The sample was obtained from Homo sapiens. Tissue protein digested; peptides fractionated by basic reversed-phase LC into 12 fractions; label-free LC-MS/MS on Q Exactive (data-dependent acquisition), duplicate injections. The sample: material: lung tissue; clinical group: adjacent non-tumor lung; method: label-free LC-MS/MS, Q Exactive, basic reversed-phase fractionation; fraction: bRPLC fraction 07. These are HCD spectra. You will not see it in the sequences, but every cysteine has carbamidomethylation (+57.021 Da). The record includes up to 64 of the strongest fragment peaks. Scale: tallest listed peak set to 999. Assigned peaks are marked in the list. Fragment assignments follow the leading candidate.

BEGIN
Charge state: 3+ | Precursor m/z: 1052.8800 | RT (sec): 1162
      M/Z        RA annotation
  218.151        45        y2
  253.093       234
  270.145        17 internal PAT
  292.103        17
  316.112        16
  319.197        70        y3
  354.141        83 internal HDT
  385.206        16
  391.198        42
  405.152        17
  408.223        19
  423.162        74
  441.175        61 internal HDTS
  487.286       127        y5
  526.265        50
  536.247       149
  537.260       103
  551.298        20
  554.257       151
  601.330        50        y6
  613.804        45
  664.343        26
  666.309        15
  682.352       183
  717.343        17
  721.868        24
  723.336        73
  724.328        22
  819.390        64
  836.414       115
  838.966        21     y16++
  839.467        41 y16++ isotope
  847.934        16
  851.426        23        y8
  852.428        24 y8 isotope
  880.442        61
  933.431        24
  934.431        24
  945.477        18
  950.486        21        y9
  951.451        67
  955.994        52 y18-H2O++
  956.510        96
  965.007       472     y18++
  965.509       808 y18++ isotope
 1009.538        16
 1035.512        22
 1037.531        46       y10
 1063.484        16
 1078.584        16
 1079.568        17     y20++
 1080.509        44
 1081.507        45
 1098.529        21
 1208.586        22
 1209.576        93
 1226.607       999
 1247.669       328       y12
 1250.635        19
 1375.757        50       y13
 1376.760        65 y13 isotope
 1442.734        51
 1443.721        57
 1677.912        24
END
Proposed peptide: (ac)-SPVDIKTSETKHDTSLKPISVSYNPATAK
Posterior probability: 90%
PTMs: acetylation on the N-terminus
Formula: C138H226N36O48
Calculated monoisotopic mass: 3155.6350 Da
Precursor error: -5.3 ppm
Explained intensity: 43%
Measured neutral mass: 3155.618 Da